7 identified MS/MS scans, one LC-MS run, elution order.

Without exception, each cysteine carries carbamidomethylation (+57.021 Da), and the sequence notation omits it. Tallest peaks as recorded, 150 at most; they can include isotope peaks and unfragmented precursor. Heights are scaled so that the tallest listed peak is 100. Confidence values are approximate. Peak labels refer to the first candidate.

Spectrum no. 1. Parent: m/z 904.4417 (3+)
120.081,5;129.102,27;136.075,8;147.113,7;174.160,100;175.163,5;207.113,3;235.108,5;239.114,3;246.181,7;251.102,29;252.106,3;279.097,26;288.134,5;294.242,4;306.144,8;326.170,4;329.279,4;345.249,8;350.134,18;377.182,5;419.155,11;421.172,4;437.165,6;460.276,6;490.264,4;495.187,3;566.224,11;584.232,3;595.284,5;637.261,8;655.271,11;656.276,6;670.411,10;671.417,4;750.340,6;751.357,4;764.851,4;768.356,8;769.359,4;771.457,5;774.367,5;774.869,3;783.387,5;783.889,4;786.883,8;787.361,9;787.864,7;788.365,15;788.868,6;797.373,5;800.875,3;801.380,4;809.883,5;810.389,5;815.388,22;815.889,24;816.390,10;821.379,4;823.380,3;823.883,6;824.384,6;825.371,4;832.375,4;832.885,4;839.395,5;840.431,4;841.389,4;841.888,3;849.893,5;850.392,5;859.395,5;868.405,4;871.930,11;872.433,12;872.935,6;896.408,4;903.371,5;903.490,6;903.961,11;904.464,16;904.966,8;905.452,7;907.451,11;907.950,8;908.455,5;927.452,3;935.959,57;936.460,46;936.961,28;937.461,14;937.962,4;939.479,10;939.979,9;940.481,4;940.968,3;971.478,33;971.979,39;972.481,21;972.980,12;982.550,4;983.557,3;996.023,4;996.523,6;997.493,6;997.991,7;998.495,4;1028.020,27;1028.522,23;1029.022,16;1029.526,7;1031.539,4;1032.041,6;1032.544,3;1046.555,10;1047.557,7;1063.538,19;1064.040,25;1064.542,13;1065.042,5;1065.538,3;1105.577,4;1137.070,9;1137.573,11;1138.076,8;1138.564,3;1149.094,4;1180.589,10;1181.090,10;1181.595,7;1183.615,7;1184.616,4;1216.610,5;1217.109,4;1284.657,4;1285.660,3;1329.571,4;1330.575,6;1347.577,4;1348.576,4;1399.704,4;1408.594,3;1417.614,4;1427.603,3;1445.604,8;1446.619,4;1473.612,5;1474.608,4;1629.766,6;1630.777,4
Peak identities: y1 +K at 147.113 | y2 +V at 246.181 | y3 +V at 345.249 | y4 +D at 460.276 | y6 +PI at 670.411 | y7 +T at 771.457 | y10 +GAM(ox) at 1046.555 | y11 +H at 1183.615 | y12 +T at 1284.657 | y15++ +CGA at 786.883 | y16 +G at 1629.766 | y16++ at 815.388 | y17++ +I at 871.930 | y18++ +A at 907.451 | y19++ +G at 935.959 | y20++ +A at 971.478 | y21++ +L at 1028.020 | y22++ +A at 1063.538 | y23++ +F at 1137.070 | y24++ +S at 1180.589 | b2 +DY at 279.097 | b3 +A at 350.134 | b4 +S at 437.165 | b5 +F at 584.232 | b6 +A at 655.271 | b7 +L at 768.356 | b8 +A at 839.395 | b9 +G at 896.408 | b17++ at 832.375 | y1-H2O at 129.102 | y10-CH4SO at 982.550 | y16-CH4SO++ at 783.387 | y19-CH4SO++ at 903.961 | y19-NH3++ at 927.452 | y20-CH4SO++ at 939.479 | y21-CH4SO++ at 996.023 | y22-CH4SO++ at 1031.539 | b4-H2O at 419.155 | b5-H2O at 566.224 | b6-H2O at 637.261 | b7-H2O at 750.340 | b8-H2O at 821.379 | b17-H2O++ at 823.380 | a2 at 251.102 | int YA-CO at 207.113 | int YA at 235.108 | int TH at 239.114 | int ASF-H2O at 288.134 | int ASF at 306.144 | int PID at 326.170 | int ASFA at 377.182 | imm(F) at 120.081 | imm(Y) at 136.075 | a2 isotope at 252.106 | b6 isotope at 656.276 | y6 isotope at 671.417 | b7 isotope at 769.359 | y16-CH4SO++ isotope at 783.889 | y16++ isotope at 815.889 | y16++ 2nd isotope at 816.390 | b17-H2O++ isotope at 823.883 | b17-H2O++ 2nd isotope at 824.384 | y17++ isotope at 872.433 | y17++ 2nd isotope at 872.935 | y19-CH4SO++ isotope at 904.464 | y19-CH4SO++ 2nd isotope at 904.966 | y18++ isotope at 907.950 | y18++ 2nd isotope at 908.455 | y19++ isotope at 936.460 | y19++ 2nd isotope at 936.961 | y19++ 3rd isotope at 937.461 | y20-CH4SO++ isotope at 939.979 | y20-CH4SO++ 2nd isotope at 940.481 | y20++ isotope at 971.979 | y20++ 2nd isotope at 972.481 | y20++ 3rd isotope at 972.980 | y10-CH4SO isotope at 983.557 | y21-CH4SO++ isotope at 996.523 | y21++ isotope at 1028.522 | y21++ 2nd isotope at 1029.022 | y21++ 3rd isotope at 1029.526 | y22-CH4SO++ isotope at 1032.041 | y22-CH4SO++ 2nd isotope at 1032.544 | y10 isotope at 1047.557 | y22++ isotope at 1064.040 | y22++ 2nd isotope at 1064.542 | y22++ 3rd isotope at 1065.042 | y23++ isotope at 1137.573 | y23++ 2nd isotope at 1138.076 | y24++ isotope at 1181.090 | y24++ 2nd isotope at 1181.595 | y11 isotope at 1184.616 | y12 isotope at 1285.660 | y16 isotope at 1630.777
Peptide candidates:
* DYASFALAGAIGCGATHGAM(ox)TPIDVVK via the M+2 peak (confidence 99%)

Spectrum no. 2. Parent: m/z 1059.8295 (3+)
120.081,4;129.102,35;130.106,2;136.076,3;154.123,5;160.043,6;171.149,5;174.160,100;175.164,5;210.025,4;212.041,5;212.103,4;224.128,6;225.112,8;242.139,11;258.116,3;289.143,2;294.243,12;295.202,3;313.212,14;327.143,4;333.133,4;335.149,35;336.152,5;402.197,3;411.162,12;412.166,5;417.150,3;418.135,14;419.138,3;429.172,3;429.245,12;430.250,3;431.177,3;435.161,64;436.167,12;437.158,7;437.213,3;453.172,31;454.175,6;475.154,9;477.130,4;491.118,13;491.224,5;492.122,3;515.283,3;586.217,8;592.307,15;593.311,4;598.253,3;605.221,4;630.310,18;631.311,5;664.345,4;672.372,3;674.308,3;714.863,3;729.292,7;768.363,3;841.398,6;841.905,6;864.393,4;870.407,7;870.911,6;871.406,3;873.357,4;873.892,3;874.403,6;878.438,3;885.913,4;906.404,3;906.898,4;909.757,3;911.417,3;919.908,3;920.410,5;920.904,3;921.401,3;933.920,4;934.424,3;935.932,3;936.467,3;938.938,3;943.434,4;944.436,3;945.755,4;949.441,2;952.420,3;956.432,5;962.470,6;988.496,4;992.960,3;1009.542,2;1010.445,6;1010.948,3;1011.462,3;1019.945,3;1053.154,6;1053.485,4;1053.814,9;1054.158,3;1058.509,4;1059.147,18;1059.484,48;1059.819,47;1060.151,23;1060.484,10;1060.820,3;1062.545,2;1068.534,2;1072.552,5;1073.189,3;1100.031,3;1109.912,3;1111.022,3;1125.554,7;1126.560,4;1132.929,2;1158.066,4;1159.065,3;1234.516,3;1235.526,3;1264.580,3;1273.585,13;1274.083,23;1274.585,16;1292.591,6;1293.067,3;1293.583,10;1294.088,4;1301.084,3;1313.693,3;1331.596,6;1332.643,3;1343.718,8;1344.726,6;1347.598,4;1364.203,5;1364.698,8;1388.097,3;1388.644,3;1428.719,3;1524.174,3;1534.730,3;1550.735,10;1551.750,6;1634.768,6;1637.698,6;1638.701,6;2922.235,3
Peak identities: y4 at 429.245 | y5 +Y at 592.307 | y9 at 1068.534 | y10 +G at 1125.554 | y15 at 1534.730 | y23++ at 1273.585 | y28++ at 1524.174 | b4 at 402.197 | b5 +L at 515.283 | b6 +D at 630.310 | b8 +PN at 841.398 | b9 +D at 956.432 | b11 +YD at 1234.516 | b12 +I at 1347.598 | b12++ at 674.308 | b24++ at 1292.591 | y1-H2O at 129.102 | y18-H2O++ at 962.470 | y23-H2O++ at 1264.580 | b17-H2O++ at 919.908 | b17-NH3++ at 920.410 | precursor-H2O+++ at 1053.154 | imm(F) at 120.081 | imm(Y) at 136.076 | y1-H2O isotope at 130.106 | y4 isotope at 430.250 | y5 isotope at 593.311 | b6 isotope at 631.311 | b17-NH3++ isotope at 920.904 | b17-NH3++ 2nd isotope at 921.401 | precursor-H2O+++ isotope at 1053.485 | precursor-H2O+++ 2nd isotope at 1053.814 | precursor-H2O+++ 3rd isotope at 1054.158 | y10 isotope at 1126.560 | b11 isotope at 1235.526 | y23++ isotope at 1274.083 | y23++ 2nd isotope at 1274.585
Peptide candidates:
* KASDLDPNDYDIFFGSAGHGTLFDYPNAK via the M+2 peak (confidence 90%)

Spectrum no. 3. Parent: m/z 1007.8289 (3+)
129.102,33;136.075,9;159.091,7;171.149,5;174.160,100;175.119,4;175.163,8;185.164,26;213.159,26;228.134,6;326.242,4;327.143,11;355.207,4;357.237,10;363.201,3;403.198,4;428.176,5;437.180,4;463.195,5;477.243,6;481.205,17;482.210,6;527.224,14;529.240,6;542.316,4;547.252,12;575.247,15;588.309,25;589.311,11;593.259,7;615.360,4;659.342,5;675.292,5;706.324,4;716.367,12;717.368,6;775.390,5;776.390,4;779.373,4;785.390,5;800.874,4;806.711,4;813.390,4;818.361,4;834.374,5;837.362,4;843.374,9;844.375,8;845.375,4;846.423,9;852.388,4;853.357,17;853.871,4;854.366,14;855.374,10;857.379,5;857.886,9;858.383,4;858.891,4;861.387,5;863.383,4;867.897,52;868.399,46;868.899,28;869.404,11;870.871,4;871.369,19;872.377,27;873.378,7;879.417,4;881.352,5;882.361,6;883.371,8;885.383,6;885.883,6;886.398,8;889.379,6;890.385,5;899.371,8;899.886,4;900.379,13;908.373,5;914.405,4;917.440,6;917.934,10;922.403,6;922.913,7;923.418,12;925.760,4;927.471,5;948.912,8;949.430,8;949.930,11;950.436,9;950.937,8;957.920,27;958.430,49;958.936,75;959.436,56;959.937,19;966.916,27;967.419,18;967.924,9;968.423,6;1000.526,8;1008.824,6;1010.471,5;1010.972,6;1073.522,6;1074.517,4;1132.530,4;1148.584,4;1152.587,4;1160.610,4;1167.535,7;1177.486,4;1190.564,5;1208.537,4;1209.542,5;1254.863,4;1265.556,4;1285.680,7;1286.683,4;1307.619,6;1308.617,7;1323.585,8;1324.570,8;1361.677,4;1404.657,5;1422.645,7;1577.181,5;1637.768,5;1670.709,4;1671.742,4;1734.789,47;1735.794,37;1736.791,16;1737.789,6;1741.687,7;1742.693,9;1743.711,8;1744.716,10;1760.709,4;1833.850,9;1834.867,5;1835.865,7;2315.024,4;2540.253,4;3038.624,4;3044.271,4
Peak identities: y3 +HAK at 355.207 | y5 +FL at 615.360 | y6 +C at 775.390 | y7 +A at 846.423 | y11 at 1307.619 | y12 +D at 1422.645 | y15 +PSQ at 1734.789 | y15++ at 867.897 | y16 +V at 1833.850 | y17++ +W at 1010.471 | b2 +VI at 213.159 | b3 +L at 326.242 | b5 +DT at 542.316 | b10 at 1000.526 | b12 +WV at 1285.680 | y1-H2O at 129.102 | a2 at 185.164 | int PSQD at 428.176 | imm(W) at 159.091 | y6 isotope at 776.390 | y15++ isotope at 868.399 | y15++ 2nd isotope at 868.899 | y15++ 3rd isotope at 869.404 | y17++ isotope at 1010.972 | b12 isotope at 1286.683 | y11 isotope at 1308.617 | y15 isotope at 1735.794 | y15 2nd isotope at 1736.791 | y15 3rd isotope at 1737.789 | y16 isotope at 1834.867 | y16 2nd isotope at 1835.865
Peptide candidates:
* VILDTGSSNLWVPSQDCTSLACFLHAK via the M+2 peak (confidence 99%)

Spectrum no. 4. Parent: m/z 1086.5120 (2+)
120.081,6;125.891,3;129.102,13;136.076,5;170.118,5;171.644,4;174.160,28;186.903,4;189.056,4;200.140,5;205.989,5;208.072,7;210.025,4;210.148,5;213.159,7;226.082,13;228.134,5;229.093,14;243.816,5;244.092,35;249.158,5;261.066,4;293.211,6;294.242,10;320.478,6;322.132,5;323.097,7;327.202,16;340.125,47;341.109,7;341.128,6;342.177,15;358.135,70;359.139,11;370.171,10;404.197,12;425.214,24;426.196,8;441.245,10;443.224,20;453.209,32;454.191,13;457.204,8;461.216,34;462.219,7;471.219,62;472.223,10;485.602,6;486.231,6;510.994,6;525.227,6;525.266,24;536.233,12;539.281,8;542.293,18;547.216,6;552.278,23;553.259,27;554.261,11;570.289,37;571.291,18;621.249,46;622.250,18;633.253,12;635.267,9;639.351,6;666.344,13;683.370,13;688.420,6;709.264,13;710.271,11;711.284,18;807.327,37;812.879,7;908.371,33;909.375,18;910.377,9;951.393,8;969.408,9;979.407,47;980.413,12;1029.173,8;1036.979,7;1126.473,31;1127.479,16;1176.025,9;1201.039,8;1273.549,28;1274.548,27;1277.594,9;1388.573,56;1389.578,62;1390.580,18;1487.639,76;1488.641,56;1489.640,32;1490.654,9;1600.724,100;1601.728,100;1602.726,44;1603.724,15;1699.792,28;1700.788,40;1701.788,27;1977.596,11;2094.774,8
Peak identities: y3 +PCK at 404.197 | y4 +G at 461.216 | y5 +C at 621.249 | y6 +W at 807.327 | y7 +T at 908.371 | y8 +A at 979.407 | y9 +F at 1126.473 | y10 +F at 1273.549 | y11 +D at 1388.573 | y12 +V at 1487.639 | y13 +I at 1600.724 | y14 +V at 1699.792 | b2 +EN at 244.092 | b3 +N at 358.135 | b4 +L at 471.219 | b5 +V at 570.289 | b6 +I at 683.370 | y1-H2O at 129.102 | b2-H2O at 226.082 | b3-H2O at 340.125 | b3-NH3 at 341.109 | b4-H2O at 453.209 | b4-NH3 at 454.191 | b5-H2O at 552.278 | b5-NH3 at 553.259 | b6-NH3 at 666.344 | a4 at 443.224 | a5 at 542.293 | int NL-CO at 200.140 | int LV at 213.159 | int NL at 228.134 | int NN at 229.093 | int NLV at 327.202 | int NNL at 342.177 | int NNLV at 441.245 | imm(F) at 120.081 | b3-H2O isotope at 341.128 | b3 isotope at 359.139 | y4 isotope at 462.219 | b4 isotope at 472.223 | b5-NH3 isotope at 554.261 | b5 isotope at 571.291 | y5 isotope at 622.250 | y7 isotope at 909.375 | y7 2nd isotope at 910.377 | y8 isotope at 980.413 | y9 isotope at 1127.479 | y10 isotope at 1274.548 | y11 isotope at 1389.578 | y11 2nd isotope at 1390.580 | y12 isotope at 1488.641 | y12 2nd isotope at 1489.640 | y12 3rd isotope at 1490.654 | y13 isotope at 1601.728 | y13 2nd isotope at 1602.726 | y13 3rd isotope at 1603.724 | y14 isotope at 1700.788 | y14 2nd isotope at 1701.788
Peptide candidates:
* ENNLVIVDFFATWCGPCK via the M+2 peak (confidence 99%)

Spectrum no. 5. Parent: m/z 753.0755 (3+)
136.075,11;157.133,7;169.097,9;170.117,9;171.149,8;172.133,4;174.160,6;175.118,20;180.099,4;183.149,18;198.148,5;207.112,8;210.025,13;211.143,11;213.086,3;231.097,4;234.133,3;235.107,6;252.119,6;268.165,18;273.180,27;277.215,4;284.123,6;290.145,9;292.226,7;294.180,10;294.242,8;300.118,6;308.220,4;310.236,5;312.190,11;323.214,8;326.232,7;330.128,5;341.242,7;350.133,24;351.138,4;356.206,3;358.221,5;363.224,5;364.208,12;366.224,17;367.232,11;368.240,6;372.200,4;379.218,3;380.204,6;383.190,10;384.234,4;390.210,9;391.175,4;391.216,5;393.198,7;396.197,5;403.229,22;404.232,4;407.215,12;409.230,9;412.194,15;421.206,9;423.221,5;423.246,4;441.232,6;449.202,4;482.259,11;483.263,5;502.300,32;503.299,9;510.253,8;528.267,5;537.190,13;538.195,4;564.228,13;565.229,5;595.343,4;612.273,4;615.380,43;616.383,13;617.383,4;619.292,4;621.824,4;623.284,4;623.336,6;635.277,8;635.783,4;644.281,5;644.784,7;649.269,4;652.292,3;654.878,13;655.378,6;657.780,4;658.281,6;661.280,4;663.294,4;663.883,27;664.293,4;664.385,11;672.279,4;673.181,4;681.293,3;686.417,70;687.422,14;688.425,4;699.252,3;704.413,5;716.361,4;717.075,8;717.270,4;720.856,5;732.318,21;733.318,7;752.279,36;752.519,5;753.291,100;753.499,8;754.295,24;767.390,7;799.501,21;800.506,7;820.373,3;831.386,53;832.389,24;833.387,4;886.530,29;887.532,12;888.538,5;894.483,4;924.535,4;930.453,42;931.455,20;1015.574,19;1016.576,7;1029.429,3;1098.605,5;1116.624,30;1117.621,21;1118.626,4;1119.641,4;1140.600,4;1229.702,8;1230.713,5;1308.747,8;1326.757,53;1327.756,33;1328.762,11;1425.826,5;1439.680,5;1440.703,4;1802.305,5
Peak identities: y1 +R at 175.118 | y2 +D at 290.145 | y3 +I at 403.229 | y4 +V at 502.300 | y5 +L at 615.380 | y6 +A at 686.417 | y7 +L at 799.501 | y8 +S at 886.530 | y9 +E at 1015.574 | y10 +T at 1116.624 | y11 +L at 1229.702 | y12 +P at 1326.757 | y12++ at 663.883 | y13 +V at 1425.826 | b2 +YA at 235.107 | b3 +D at 350.133 | b4 +V at 449.202 | b5 +D at 564.228 | b6 +P at 661.280 | b7 +A at 732.318 | b8 +V at 831.386 | b9 +V at 930.453 | b11 +PL at 1140.600 | y10-H2O at 1098.605 | y12-H2O at 1308.747 | y12-H2O++ at 654.878 | y13-H2O++ at 704.413 | a2 at 207.112 | a4 at 421.206 | int PA at 169.097 | int PL-CO at 183.149 | int PL at 211.143 | int DP at 213.086 | int TE at 231.097 | int PAV at 268.165 | int DPA at 284.123 | int PLT-H2O at 294.180 | int PLT at 312.190 | int DVD at 330.128 | int PAVV at 367.232 | int VDPA at 383.190 | int PLTE at 441.232 | int PLTES at 528.267 | imm(Y) at 136.075 | b3 isotope at 351.138 | y3 isotope at 404.232 | y4 isotope at 503.299 | b5 isotope at 565.229 | y5 isotope at 616.383 | y5 2nd isotope at 617.383 | y12-H2O++ isotope at 655.378 | y12++ isotope at 664.385 | y6 isotope at 687.422 | y6 2nd isotope at 688.425 | b7 isotope at 733.318 | y7 isotope at 800.506 | b8 isotope at 832.389 | b8 2nd isotope at 833.387 | y8 isotope at 887.532 | y8 2nd isotope at 888.538 | b9 isotope at 931.455 | y9 isotope at 1016.576 | y10 isotope at 1117.621 | y10 2nd isotope at 1118.626 | y11 isotope at 1230.713 | y12 isotope at 1327.756 | y12 2nd isotope at 1328.762
Peptide candidates:
* YADVDPAVVPLTESLALVIDR via the M+1 peak (confidence 99%)

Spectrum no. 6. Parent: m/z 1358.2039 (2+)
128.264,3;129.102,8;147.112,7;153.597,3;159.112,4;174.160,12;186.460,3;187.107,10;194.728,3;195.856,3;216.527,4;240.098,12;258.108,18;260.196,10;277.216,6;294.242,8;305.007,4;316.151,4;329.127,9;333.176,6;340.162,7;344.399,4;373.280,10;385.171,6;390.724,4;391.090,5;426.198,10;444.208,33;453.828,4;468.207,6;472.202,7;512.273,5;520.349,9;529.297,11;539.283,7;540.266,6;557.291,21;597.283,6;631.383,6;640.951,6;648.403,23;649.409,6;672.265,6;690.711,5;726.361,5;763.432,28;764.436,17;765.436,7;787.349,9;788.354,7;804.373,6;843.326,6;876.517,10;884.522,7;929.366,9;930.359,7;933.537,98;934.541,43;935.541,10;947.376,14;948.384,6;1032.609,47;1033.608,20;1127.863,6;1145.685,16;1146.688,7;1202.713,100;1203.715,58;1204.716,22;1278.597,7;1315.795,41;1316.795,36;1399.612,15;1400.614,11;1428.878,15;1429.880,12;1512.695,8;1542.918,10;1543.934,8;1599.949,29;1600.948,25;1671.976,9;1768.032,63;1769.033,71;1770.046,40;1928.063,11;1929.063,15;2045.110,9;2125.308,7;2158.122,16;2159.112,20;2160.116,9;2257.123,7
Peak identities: y1 +K at 147.112 | y2 +L at 260.196 | y3 +L at 373.280 | y4 +F at 520.349 | y5 +Q at 648.403 | y6 +D at 763.432 | y7 +I at 876.517 | y8 +G at 933.537 | y9 +V at 1032.609 | y10 +L at 1145.685 | y11 +G at 1202.713 | y12 +I at 1315.795 | y13 +I at 1428.878 | y14 +N at 1542.918 | y15 +G at 1599.949 | y17 +PA at 1768.032 | y17++ at 884.522 | y18 +C at 1928.063 | y20 +DD at 2158.122 | b2 +SV at 187.107 | b3 +E at 316.151 | b4 +Q at 444.208 | b5 +I at 557.291 | b7 +DD at 787.349 | b8 +C at 947.376 | b13 at 1399.612 | b14 +I at 1512.695 | y1-H2O at 129.102 | y5-NH3 at 631.383 | b4-H2O at 426.198 | b5-H2O at 539.283 | b5-NH3 at 540.266 | b8-H2O at 929.366 | a2 at 159.112 | a5 at 529.297 | int EQ-H2O at 240.098 | int EQ at 258.108 | int CPA at 329.127 | int PAGN at 340.162 | int DDC at 391.090 | int QIDD at 472.202 | y5 isotope at 649.409 | y6 isotope at 764.436 | y6 2nd isotope at 765.436 | b7 isotope at 788.354 | y8 isotope at 934.541 | y8 2nd isotope at 935.541 | b8 isotope at 948.384 | y9 isotope at 1033.608 | y10 isotope at 1146.688 | y11 isotope at 1203.715 | y11 2nd isotope at 1204.716 | y12 isotope at 1316.795 | b13 isotope at 1400.614 | y13 isotope at 1429.880 | y14 isotope at 1543.934 | y15 isotope at 1600.948 | y17 isotope at 1769.033 | y17 2nd isotope at 1770.046 | y18 isotope at 1929.063 | y20 isotope at 2159.112 | y20 2nd isotope at 2160.116
Peptide candidates:
* SVEQIDDCPAGNIIGLVGIDQFLLK via the M+1 peak (confidence 99%)

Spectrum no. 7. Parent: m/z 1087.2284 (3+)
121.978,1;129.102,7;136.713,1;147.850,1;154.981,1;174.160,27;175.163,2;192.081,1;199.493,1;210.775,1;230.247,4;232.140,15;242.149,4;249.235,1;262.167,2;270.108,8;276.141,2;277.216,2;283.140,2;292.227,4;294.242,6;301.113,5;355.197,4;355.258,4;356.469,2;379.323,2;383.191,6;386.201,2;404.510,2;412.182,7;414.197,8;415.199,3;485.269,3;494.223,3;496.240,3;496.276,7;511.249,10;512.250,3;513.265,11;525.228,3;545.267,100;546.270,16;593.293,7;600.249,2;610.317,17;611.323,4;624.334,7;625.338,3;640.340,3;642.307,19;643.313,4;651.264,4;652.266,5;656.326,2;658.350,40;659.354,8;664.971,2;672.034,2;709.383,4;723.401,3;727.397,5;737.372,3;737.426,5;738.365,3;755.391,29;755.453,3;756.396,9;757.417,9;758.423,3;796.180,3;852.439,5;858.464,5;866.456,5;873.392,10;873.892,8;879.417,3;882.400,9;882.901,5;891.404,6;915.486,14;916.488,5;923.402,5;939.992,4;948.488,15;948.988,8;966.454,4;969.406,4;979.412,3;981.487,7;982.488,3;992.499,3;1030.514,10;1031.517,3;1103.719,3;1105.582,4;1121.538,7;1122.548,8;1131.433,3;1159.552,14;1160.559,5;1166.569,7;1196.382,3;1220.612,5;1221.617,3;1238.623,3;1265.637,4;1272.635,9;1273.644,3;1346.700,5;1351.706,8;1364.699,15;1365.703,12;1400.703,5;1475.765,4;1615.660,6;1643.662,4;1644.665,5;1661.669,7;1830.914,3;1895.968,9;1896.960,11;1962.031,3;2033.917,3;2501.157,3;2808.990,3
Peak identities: y2 +GR at 232.140 | y5 +PTD at 545.267 | y6 +I at 658.350 | y7 +V at 757.417 | y8 +T at 858.464 | y9 +G at 915.486 | y10 +D at 1030.514 | y11 +E at 1159.552 | y12 +L at 1272.635 | y13 +Q at 1400.703 | y18 at 1895.968 | y18++ at 948.488 | b3 +N(deam)GQ at 301.113 | b4 +L at 414.197 | b5 +V at 513.265 | b6 +E at 642.307 | b7 +I at 755.391 | b8 +P at 852.439 | b11 +ANE at 1166.569 | b12 +V at 1265.637 | b13 +V at 1364.699 | y6-H2O at 640.340 | b5-NH3 at 496.240 | b7-NH3 at 738.365 | b13-H2O at 1346.700 | a4 at 386.201 | a5 at 485.269 | a7 at 727.397 | int QL at 242.149 | int PGD at 270.108 | int PAN at 283.140 | int PGDI at 383.191 | int PANE at 412.182 | int PGDIL at 496.276 | int PANEV at 511.249 | int PANEVV at 610.317 | int PGDILQ at 624.334 | b4 isotope at 415.199 | int PANEV isotope at 512.250 | y5 isotope at 546.270 | int PANEVV isotope at 611.323 | int PGDILQ isotope at 625.338 | b6 isotope at 643.313 | y6 isotope at 659.354 | b7 isotope at 756.396 | y7 isotope at 758.423 | y9 isotope at 916.488 | y18++ isotope at 948.988 | y10 isotope at 1031.517 | y11 isotope at 1160.559 | y12 isotope at 1273.644 | b13 isotope at 1365.703 | y18 isotope at 1896.960
Peptide candidates:
* N(deam)GQLVEIPANEVVPGDILQLEDGTVIPTDGR (confidence 95%)

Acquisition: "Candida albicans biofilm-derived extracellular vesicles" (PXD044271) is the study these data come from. This one is from Candida albicans. Proteomic identification of proteins carried by extracellular vesicles isolated from 48-h biofilms of Candida albicans, used to study the vesicles' roles in caspofungin tolerance, biofilm detachment and proteolytic activity. The deposited run covers vesicles from strain SC5314. Biofilm EVs (20 µg protein) lysed in SDS with sonication, TCA precipitated, SP3 bead cleanup, DTT/IAA, Trypsin/Lys-C digestion; nanoLC (PepMap C18) coupled to Q Exactive, data-dependent MS/MS, Mascot search against Swiss-Prot Fungi. Sample details: strain: SC5314; material: biofilm-derived extracellular vesicles; medium: RPMI 1640 with HEPES; time: 48 h biofilm growth. Enzyme used for proteolysis: trypsin. Spectra were acquired on Q Exactive HF.